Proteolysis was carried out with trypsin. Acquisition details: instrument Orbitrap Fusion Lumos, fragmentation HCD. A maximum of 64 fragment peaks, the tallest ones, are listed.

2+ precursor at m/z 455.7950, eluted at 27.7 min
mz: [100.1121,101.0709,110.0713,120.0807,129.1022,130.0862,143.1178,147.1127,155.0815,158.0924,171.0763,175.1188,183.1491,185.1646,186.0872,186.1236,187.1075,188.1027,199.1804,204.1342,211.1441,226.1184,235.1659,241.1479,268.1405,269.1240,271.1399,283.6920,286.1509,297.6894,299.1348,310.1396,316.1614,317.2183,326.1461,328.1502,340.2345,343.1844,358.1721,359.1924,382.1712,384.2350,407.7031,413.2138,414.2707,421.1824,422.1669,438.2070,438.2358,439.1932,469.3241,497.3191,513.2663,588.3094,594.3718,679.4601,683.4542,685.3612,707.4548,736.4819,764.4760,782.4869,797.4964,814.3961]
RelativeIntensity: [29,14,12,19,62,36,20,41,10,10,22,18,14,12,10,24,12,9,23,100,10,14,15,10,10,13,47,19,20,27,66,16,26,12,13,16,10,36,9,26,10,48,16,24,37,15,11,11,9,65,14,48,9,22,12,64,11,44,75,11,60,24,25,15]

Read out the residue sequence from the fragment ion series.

The precursor sits at m/z 455.7950 with charge 2+, so the neutral mass is 909.575 Da.

Reading the y ions from the C-terminus, with water plus a proton (19.018) as the start:
y1 147.1127: +128.0949 = K
y2 204.1342: +57.0215 = G
y3 317.2183: +113.0841 = L/I
y4 414.2707: +97.0524 = P
y6 683.4542: +269.1835 = tentatively L/I + R, order unknown
y7 797.4964: +114.0422 = N
Step from the final y ion to the whole peptide (MH+): 113.09 = L/I

b ions read from the N-terminal end; the starting point is a proton (1.007):
b(n) 384.2350: +383.2277 = unidentified residues
b(n) 497.3191: +113.0841 = L/I
b(n) 594.3718: +97.0527 = P
b(n) 707.4548: +113.0830 = L/I
b(n) 764.4760: +57.0212 = G
Last b -> MH+ - H2O (whole peptide): 128.10 = K

Joining the ladders at b 384.2350 and y 683.4542: 156.10 = R

Match: LNRIPLGK, calculated mass 909.576 Da. The mass differences alone cannot distinguish L from I.

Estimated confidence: 0.99
Marked peaks:
ion	m/z
y1-H2O	129.1022
y1-NH3	130.0862
y1	147.1127
y2-H2O	186.1236
y2-NH3	187.1075
y2	204.1342
b5^2+	297.6894
y3	317.2183
b3	384.2350
y4	414.2707
a4	469.3241
b4	497.3191
b5	594.3718
a6	679.4601
y6	683.4542
b6	707.4548
a7	736.4819
b7	764.4760
y7	797.4964